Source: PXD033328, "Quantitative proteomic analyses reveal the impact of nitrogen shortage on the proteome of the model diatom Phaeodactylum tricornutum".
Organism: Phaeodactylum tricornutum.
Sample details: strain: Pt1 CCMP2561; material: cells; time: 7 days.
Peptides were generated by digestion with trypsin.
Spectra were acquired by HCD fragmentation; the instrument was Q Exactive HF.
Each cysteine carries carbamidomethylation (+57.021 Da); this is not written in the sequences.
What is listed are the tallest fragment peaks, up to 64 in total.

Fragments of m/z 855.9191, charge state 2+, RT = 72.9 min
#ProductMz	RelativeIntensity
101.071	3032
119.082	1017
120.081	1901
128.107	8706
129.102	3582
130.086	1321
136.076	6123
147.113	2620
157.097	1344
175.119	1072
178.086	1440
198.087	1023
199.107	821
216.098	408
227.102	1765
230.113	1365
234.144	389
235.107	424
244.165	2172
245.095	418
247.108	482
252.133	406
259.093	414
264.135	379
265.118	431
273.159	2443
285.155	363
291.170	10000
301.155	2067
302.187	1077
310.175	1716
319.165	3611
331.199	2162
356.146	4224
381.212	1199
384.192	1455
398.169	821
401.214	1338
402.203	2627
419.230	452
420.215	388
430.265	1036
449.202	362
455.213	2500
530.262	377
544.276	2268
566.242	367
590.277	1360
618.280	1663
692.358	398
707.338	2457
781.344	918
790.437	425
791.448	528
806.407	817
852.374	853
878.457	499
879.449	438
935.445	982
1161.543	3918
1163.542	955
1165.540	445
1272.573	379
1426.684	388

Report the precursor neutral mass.
Subtract 1.00728 from the m/z and multiply the result by 2: 1709.824 Da.

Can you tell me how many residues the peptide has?
It contains 16 residues.

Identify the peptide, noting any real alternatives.
  GVQSAENFSVFDVSPK (secure, 99%)

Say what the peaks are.
101.071: immonium Q, 120.081: immonium F, 129.102: a2, 130.086: y1-NH3, 147.113: y1, 157.097: b2, 244.165: y2, 285.155: b3, 331.199: y3, 430.265: y4, 692.358: y6, 878.457: y8, 1426.684: y13

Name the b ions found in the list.
b2 and b3.

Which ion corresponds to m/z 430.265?
m/z 430.265 is y4: the last 4 residues (VSPK), charge 1+.

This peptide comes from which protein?
Pyrroline-5-carboxylate reductase catalytic N-terminal domain-containing protein (PTTT1_LOCUS34427, A0A8J9X5J1), residues 22 to 37.

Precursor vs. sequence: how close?
Error in ppm: -1.4 (calculated m/z 855.9203).